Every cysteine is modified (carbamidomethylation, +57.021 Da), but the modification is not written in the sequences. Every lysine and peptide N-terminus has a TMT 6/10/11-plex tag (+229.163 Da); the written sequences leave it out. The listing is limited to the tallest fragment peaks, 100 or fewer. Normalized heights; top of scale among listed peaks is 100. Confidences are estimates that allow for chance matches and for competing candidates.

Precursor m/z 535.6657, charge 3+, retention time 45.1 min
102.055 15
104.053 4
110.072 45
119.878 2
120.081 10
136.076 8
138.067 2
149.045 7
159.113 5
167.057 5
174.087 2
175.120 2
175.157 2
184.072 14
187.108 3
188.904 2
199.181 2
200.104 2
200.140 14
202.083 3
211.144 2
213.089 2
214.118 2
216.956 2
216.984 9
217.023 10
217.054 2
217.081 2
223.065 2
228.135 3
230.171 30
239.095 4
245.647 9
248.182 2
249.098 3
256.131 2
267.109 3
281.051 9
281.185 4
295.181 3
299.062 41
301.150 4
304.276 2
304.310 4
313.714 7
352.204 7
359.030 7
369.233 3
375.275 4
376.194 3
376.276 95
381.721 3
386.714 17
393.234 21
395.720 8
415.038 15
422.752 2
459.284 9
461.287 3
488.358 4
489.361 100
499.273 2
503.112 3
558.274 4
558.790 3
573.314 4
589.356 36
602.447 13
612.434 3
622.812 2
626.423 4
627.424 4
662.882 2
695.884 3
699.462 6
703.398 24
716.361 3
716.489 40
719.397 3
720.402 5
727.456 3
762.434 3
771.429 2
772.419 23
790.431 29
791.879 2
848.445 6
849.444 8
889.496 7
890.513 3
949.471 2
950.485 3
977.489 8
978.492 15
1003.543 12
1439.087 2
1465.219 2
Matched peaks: 376.28 y1, 489.36 y2, 602.45 y3, 716.49 y4, 393.23 b1, 589.36 b3, 703.40 b4, 790.43 b5, 889.50 b6, 1003.54 b7, 699.46 y4-NH3, 772.42 b5-H2O, 762.43 a5, 159.11 int. SV-CO, 174.09 int. NS-CO, 184.07 int. NS-H2O, 187.11 int. SV, 200.14 int. NI-CO, 202.08 int. NS, 214.12 int. VN, 228.14 int. NI, 301.15 int. VNS, 136.08 immonium Y, 230.17 cleaved tag
Putative peptide: YPVNSVNILK
P(correct): 99%
PTMs: only the fixed ones
Formula: C69[13C]8H127N15[15N]2O19
Calculated monoisotopic mass: 1603.9703 Da
Precursor mass error: +3.1 ppm
Backbone bonds with an ion: 8 of 9
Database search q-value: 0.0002
Protein's organism: Rattus norvegicus

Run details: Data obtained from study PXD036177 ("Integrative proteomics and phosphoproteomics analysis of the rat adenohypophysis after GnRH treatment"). Sample: Rattus norvegicus. Sample details: material: adenohypophysis; multiplexed conditions: negative control and GnRH (gonadorelin) treated. Peptides were generated by digestion with trypsin. The peptide ions were fragmented by HCD; the mass spectrometer was Q Exactive HF.